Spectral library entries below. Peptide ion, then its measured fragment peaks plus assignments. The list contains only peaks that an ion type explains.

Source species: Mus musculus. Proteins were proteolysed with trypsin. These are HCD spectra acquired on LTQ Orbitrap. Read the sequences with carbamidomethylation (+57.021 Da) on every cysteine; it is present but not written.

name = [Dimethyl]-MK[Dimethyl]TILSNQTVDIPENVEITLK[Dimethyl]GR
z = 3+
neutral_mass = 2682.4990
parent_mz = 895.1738
132.084: 53 "a1", 175.119: 24 "y1", 199.106: 10 "int PE-28", 201.122: 10 "int LS", 211.143: 5 "int IP"
227.101: 11 "int PE", 341.145: 13 "int PEN", 388.263: 5 "y3", 389.256: 5 "a3", 413.750: 5 "b7-18^2"
422.753: 11 "b7^2", 478.261: 6 "b8-17^2", 486.783: 15 "b8^2", 501.353: 5 "y4", 502.341: 12 "a4"
528.302: 22 "b9-18^2", 530.341: 19 "b4", 537.310: 6 "b9^2", 569.261: 7 "int PENVE", 602.401: 14 "y5"
615.427: 9 "a5", 642.372: 23 "y11^2", 643.422: 34 "b5", 712.440: 15 "b6-18", 715.485: 18 "y6"
730.452: 10 "b6", 826.495: 11 "b7-18", 844.510: 46 "b7", 943.596: 12 "y8", 972.556: 17 "b8"
1040.598: 11 "y9-17", 1055.594: 8 "b9-18", 1057.631: 24 "y9", 1073.609: 8 "b9", 1168.659: 5 "y10-18"
1169.665: 8 "y10-17", 1186.682: 14 "y10", 1266.713: 13 "y11-17", 1270.675: 7 "b11-17", 1283.734: 100 "y11"
1287.697: 24 "b11", 1396.821: 12 "y12", 1511.840: 8 "y13", 1610.896: 5 "y14"
Conf.: probable, 90%